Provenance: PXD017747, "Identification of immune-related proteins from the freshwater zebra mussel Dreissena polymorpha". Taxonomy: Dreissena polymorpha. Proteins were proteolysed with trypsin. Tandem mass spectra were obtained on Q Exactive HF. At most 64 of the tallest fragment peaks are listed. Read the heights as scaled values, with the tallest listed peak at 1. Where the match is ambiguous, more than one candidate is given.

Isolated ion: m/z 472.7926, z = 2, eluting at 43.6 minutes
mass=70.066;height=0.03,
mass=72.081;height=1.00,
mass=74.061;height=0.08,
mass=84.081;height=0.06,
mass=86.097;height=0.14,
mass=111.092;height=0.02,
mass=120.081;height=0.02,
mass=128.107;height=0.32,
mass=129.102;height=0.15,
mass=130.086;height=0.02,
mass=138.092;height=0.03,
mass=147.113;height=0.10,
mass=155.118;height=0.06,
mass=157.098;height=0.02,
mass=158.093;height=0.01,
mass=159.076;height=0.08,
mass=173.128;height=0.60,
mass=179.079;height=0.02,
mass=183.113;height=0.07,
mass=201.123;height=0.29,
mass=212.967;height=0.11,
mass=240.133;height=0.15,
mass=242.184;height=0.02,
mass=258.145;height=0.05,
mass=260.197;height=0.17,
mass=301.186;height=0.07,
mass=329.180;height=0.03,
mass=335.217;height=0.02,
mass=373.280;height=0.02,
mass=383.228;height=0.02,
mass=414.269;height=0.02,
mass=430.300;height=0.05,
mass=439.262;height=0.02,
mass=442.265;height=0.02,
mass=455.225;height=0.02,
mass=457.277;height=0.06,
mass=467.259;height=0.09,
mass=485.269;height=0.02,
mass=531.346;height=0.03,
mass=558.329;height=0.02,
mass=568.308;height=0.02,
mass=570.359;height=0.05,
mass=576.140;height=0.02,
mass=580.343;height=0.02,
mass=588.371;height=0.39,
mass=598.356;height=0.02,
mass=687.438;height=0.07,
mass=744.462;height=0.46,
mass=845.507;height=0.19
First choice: VTGVGTGILK (99%)
Elemental formula: C42H77N11O13
Calculated mass: 943.5702 Da
Measured neutral mass: 943.571 Da
Stretches of unproven order: none
Labelled peaks:
mass=70.066;height=0.03 [none],
mass=72.081;height=1.00 [Imm-V],
mass=74.061;height=0.08 [Imm-T],
mass=84.081;height=0.06 [Imm-K-NH3],
mass=86.097;height=0.14 [Imm-L/I],
mass=111.092;height=0.02 [none],
mass=120.081;height=0.02 [none],
mass=128.107;height=0.32 [none],
mass=129.102;height=0.15 [y1-H2O],
mass=130.086;height=0.02 [y1-NH3],
mass=138.092;height=0.03 [none],
mass=147.113;height=0.10 [y1],
mass=155.118;height=0.06 [none],
mass=157.098;height=0.02 [internal GV],
mass=158.093;height=0.01 [none],
mass=159.076;height=0.08 [internal TG],
mass=173.128;height=0.60 [a2],
mass=179.079;height=0.02 [none],
mass=183.113;height=0.07 [b2-H2O],
mass=201.123;height=0.29 [b2],
mass=212.967;height=0.11 [none],
mass=240.133;height=0.15 [b3-H2O],
mass=242.184;height=0.02 [y2-H2O],
mass=258.145;height=0.05 [b3],
mass=260.197;height=0.17 [y2],
mass=301.186;height=0.07 [none],
mass=329.180;height=0.03 [internal GTGI],
mass=335.217;height=0.02 [y7-H2O++],
mass=373.280;height=0.02 [y3],
mass=383.228;height=0.02 [none],
mass=414.269;height=0.02 [none],
mass=430.300;height=0.05 [y4],
mass=439.262;height=0.02 [none],
mass=442.265;height=0.02 [none],
mass=455.225;height=0.02 [none],
mass=457.277;height=0.06 [none],
mass=467.259;height=0.09 [none],
mass=485.269;height=0.02 [none],
mass=531.346;height=0.03 [y5],
mass=558.329;height=0.02 [none],
mass=568.308;height=0.02 [none],
mass=570.359;height=0.05 [y6-H2O],
mass=576.140;height=0.02 [none],
mass=580.343;height=0.02 [none],
mass=588.371;height=0.39 [y6],
mass=598.356;height=0.02 [none],
mass=687.438;height=0.07 [y7],
mass=744.462;height=0.46 [y8],
mass=845.507;height=0.19 [y9]